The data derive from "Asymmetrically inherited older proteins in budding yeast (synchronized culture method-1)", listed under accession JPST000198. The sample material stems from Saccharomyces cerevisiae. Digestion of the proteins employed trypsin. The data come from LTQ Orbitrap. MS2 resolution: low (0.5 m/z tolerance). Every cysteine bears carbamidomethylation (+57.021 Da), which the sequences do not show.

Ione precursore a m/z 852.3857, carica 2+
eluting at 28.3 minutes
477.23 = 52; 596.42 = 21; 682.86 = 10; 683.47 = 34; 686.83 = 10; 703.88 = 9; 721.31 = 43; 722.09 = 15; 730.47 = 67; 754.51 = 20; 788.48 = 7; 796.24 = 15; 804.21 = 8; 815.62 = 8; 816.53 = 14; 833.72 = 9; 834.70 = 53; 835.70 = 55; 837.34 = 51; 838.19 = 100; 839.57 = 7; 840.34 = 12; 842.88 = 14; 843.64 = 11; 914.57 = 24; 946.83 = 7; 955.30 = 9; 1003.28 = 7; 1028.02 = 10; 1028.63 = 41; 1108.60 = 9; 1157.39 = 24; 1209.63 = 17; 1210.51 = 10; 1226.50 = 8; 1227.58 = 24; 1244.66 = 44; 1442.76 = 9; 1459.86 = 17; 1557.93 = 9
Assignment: IMSQSENCASLSQDK(+6), 0.99
Elemental formula: C60[13C]6H112N20O28S2 | Calculated monoisotopic mass: 1702.7598 Da | Precursor mass error: -1.7 ppm | Intensity explained: 37% | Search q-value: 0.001 | Source protein: U3 small nucleolar RNA-associated protein 20 (UTP20, P35194) | Taxon: Saccharomyces cerevisiae | Precursor neutral mass: 1702.757 Da | Residues the ladder does not order: S5-E6, L11-K15
Matched peaks:
730.47,y13++
1244.66,y11+
1028.63,y9+
683.47,y6+
1227.58,y11-NH3+
914.57,y8+
596.42,y5+
754.51,y7+
1459.86,y13+
796.24,y14++
686.83,y12++
1108.60,b10+
1442.76,y13-NH3+
1226.50,y11-H2O+